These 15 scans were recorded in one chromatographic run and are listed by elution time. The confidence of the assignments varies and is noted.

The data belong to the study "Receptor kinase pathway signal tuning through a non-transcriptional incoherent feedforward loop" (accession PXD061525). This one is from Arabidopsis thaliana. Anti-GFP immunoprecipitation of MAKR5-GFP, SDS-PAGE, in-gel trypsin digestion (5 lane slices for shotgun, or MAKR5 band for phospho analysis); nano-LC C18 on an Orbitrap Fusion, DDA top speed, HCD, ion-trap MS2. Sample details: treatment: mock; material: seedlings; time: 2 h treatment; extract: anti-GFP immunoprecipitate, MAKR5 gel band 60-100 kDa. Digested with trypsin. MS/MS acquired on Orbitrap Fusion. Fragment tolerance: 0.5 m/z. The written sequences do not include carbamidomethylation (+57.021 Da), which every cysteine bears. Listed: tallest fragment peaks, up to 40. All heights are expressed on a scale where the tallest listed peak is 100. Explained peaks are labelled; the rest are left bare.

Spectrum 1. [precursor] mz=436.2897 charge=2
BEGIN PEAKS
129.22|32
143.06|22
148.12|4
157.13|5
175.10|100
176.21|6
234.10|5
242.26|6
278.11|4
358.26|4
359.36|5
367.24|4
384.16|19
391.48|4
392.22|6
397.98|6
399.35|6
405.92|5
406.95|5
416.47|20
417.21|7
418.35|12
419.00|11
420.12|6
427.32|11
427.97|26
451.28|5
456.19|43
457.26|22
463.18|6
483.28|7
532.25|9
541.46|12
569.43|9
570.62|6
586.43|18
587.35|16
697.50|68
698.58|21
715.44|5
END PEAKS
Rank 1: no confident match

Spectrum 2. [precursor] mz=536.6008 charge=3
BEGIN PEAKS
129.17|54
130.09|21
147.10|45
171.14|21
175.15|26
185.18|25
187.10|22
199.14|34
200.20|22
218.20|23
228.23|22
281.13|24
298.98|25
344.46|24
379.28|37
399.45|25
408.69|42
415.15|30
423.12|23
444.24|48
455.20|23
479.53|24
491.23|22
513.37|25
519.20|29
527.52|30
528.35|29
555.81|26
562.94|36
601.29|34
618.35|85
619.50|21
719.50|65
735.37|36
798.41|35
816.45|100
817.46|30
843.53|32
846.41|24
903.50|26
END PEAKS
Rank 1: no reliable match

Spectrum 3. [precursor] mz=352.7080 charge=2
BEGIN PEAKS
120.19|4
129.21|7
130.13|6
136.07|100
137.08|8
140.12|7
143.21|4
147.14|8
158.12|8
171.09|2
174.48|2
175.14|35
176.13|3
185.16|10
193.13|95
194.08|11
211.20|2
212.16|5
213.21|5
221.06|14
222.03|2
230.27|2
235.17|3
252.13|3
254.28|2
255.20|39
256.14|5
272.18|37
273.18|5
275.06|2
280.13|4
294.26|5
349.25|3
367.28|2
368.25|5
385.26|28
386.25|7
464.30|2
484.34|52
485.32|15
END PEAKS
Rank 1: no peptide assigned

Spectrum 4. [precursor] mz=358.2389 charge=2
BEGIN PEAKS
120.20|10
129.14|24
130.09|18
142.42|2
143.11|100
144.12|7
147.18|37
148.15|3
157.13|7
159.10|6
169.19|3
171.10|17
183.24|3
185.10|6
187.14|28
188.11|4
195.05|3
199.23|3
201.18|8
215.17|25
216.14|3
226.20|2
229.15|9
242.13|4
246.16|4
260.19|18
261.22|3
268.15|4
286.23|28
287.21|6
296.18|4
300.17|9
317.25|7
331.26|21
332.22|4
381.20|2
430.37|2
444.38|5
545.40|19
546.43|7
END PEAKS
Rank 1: none found

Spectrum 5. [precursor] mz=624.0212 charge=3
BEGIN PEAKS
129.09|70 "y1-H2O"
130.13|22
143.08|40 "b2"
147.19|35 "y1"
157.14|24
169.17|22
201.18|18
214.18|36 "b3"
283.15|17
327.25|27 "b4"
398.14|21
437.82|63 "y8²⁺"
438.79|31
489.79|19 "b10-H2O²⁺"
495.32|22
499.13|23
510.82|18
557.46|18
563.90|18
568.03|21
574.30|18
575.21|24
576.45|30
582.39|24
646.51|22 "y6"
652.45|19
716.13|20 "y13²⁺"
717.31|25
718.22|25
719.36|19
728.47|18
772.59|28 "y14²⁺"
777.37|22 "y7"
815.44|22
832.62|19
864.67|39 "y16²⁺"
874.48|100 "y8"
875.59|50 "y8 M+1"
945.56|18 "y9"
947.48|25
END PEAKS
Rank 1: AAAILKDNKAPMAESLVK
Confidence in the match: 99%
Share of listed intensity explained: 52%
Cleavages seen: 9 of 17
Residues whose order the peaks leave open: K6-K9, A13-V17

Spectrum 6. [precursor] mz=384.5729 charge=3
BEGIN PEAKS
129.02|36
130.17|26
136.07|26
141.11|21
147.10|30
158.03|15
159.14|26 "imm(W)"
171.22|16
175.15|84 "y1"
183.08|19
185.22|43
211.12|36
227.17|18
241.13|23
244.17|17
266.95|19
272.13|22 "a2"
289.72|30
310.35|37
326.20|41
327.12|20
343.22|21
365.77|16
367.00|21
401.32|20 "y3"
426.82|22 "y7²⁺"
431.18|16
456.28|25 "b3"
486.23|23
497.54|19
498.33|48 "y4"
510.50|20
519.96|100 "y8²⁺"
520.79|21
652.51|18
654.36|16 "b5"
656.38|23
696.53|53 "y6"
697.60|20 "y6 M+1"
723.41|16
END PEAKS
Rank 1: LWRPTPLIR
Confidence in the match: 90%
Share of listed intensity explained: 39%
Cleavages seen: 6 of 8
Residues whose order the peaks leave open: P4-T5

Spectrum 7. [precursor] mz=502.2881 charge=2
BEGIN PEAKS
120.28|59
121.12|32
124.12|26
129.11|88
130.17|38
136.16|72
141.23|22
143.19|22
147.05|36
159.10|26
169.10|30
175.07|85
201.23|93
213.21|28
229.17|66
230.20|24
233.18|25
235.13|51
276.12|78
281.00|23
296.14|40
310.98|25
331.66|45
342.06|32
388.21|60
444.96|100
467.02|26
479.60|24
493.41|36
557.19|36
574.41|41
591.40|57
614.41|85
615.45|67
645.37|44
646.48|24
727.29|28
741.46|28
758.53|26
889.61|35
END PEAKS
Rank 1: no peptide assigned

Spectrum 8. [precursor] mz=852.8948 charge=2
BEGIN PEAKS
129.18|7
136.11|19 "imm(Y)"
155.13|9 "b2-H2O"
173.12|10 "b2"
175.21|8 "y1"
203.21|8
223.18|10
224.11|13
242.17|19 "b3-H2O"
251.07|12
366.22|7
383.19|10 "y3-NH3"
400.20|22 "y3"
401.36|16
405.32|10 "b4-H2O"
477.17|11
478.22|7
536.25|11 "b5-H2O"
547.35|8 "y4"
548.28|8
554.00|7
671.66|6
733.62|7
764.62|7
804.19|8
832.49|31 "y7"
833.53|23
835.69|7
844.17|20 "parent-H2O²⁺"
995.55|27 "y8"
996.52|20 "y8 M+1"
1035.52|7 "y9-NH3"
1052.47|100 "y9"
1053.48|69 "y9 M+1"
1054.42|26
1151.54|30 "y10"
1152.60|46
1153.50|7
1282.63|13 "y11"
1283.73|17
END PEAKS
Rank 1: ATSYMVGYGNNFPQR
Confidence in the match: 99%
Share of listed intensity explained: 63%
Cleavages seen: 9 of 14
Residues whose order the peaks leave open: A1-T2, S3-Y4, G9-N11, P13-Q14

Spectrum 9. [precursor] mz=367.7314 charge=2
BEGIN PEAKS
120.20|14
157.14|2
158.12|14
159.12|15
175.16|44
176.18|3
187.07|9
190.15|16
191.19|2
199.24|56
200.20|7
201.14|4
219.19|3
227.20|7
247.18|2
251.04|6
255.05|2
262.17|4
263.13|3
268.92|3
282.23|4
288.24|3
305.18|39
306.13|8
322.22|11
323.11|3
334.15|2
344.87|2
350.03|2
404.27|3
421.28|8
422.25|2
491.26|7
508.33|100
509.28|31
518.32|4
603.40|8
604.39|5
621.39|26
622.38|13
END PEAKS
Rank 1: no confident match

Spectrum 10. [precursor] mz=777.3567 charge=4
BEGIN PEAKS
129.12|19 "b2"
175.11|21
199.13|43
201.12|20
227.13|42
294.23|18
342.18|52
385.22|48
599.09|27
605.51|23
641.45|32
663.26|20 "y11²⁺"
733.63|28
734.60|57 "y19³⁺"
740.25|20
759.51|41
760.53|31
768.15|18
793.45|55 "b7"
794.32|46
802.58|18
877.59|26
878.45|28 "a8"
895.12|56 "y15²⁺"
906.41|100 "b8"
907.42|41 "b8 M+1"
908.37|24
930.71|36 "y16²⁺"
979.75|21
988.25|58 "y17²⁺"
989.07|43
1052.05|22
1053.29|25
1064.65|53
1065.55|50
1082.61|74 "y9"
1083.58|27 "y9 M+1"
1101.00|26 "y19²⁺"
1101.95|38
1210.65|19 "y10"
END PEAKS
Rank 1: AGHPEWDLPEDAGEYNDKPEETGFFKK
Confidence in the match: 90%
Share of listed intensity explained: 43%
Cleavages seen: 9 of 26
Residues whose order the peaks leave open: A1-G2, H3-D7, P9-E10, G13-N16, P19-K27

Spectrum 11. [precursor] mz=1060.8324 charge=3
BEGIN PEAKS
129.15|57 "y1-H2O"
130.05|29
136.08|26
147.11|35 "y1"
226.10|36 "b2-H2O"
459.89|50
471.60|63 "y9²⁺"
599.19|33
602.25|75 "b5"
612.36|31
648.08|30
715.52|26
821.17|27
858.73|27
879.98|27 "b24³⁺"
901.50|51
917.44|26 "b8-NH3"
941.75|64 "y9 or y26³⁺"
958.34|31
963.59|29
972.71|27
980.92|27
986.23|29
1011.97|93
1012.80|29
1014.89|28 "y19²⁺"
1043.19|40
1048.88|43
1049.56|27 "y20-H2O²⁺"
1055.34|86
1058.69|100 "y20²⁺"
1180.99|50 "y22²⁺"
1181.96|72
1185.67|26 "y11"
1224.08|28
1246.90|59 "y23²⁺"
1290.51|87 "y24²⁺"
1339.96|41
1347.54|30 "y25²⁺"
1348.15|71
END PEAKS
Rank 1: (ac)-SNDKDSMNMSDLSTALNEEDRAGLVNALK
Confidence in the match: 90%
Share of listed intensity explained: 45%
Cleavages seen: 10 of 28
Residues whose order the peaks leave open: S1-K4, N8-M9, D11-E18, E19-D20, R21-L24, V25-L28

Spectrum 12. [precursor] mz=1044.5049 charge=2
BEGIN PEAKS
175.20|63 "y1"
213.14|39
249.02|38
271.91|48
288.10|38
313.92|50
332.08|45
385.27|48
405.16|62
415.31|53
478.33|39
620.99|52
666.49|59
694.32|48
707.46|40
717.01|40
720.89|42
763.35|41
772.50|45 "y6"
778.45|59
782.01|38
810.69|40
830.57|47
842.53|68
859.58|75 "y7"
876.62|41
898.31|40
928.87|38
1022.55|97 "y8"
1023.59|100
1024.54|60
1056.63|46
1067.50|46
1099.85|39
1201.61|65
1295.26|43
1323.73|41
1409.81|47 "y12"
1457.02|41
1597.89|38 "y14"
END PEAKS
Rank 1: VFDESTSSNVYSWNALLR
Confidence in the match: 90%
Share of listed intensity explained: 18%
Cleavages seen: 6 of 17
Residues whose order the peaks leave open: V1-E4, S5-T6, S7-V10, W13-L17

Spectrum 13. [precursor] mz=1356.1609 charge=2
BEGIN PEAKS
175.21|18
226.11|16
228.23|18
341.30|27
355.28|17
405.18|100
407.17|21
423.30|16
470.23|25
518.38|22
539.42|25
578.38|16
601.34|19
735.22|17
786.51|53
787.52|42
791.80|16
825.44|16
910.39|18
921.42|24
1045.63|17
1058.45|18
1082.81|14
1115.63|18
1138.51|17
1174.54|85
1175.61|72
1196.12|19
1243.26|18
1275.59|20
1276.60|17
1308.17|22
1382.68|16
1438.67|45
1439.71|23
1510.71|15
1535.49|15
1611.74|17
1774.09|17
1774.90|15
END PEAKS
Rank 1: unassigned

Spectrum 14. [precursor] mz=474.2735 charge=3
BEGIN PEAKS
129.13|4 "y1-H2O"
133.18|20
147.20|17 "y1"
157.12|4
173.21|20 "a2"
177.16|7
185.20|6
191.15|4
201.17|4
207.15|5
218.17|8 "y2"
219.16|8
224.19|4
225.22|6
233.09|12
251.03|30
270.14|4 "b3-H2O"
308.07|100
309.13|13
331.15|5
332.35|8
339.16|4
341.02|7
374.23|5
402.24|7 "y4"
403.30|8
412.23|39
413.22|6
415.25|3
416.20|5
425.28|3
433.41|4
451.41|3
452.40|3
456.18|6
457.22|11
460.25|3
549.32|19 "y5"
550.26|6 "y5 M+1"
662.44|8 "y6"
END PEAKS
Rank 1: SLSSLGDVIFALAK
Confidence in the match: 99%
Share of listed intensity explained: 21%
Cleavages seen: 5 of 13
Residues whose order the peaks leave open: S1-V8, A11-L12

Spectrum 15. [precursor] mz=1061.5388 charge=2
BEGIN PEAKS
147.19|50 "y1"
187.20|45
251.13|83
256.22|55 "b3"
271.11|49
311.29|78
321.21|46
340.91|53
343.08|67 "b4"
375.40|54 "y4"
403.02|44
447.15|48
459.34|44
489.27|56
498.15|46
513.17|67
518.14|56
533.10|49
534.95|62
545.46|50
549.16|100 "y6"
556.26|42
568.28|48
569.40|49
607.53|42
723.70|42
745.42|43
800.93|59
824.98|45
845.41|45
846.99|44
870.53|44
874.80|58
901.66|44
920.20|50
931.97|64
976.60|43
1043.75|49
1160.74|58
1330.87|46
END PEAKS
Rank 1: AALSVMASVTDVLTTISSNGGQ
Confidence in the match: 90%
Share of listed intensity explained: 15%
Cleavages seen: 5 of 21
Residues whose order the peaks leave open: A1-L3, V5-I16, N19-G21